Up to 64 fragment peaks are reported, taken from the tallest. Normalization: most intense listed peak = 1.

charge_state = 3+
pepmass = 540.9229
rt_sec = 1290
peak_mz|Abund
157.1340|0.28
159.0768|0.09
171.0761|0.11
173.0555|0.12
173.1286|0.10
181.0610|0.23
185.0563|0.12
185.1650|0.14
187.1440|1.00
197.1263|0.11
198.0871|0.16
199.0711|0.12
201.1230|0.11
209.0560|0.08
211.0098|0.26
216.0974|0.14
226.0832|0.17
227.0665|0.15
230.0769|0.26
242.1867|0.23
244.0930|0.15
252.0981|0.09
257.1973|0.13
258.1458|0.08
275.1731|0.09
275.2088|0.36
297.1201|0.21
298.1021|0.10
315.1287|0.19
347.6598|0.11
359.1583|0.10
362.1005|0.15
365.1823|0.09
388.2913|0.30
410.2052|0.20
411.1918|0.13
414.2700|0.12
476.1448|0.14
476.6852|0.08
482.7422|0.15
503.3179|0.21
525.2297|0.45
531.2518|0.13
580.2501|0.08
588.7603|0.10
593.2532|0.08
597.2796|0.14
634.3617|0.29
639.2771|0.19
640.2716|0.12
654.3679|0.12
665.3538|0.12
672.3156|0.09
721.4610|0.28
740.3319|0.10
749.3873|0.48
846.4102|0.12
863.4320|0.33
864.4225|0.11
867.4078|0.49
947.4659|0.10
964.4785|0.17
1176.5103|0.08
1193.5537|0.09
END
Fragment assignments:
| m/z | ion |
|---|---|
| 275.2088 | y2 |
| 388.2913 | y3 |
| 503.3179 | y4 |
| 634.3617 | y5 |
| 749.3873 | y6 |
| 863.4320 | y7 |
| 964.4785 | y8 |
| 482.7422 | y8(2+) |
| 1193.5537 | y10 |
| 597.2796 | y10(2+) |
| 244.0930 | b2 |
| 315.1287 | b3 |
| 257.1973 | y2-18 |
| 846.4102 | y7-17 |
| 947.4659 | y8-17 |
| 531.2518 | y9-17(2+) |
| 1176.5103 | y10-17 |
| 588.7603 | y10-17(2+) |
| 226.0832 | b2-18 |
| 227.0665 | b2-17 |
| 297.1201 | b3-18 |
| 298.1021 | b3-17 |
| 410.2052 | b4-18 |
| 411.1918 | b4-17 |
| 525.2297 | b5-18 |
| 639.2771 | b6-18 |
| 740.3319 | b7-18 |
| 216.0974 | a2 |
| 230.0769 | internal DN |
| 242.1867 | internal LK |
| 362.1005 | internal DMD |
| 476.1448 | internal NDMD |
Peptide: QDALDNTNDMDLKK
Assignment confidence: confident, 99%
Mods: none; Elemental formula: C65H109N19O27S; Theoretical neutral mass: 1619.7461 Da; Share of listed intensity explained: 54%; Backbone bonds with an ion: 10 of 13; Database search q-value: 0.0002; Order not shown by the fragments: Q1-D2, D5-N6

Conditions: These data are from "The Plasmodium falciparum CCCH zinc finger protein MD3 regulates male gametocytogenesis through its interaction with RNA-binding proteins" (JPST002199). The sample: organism: Plasmodium falciparum. Peptides were produced with trypsin as the protease. Method used for fragmentation: HCD.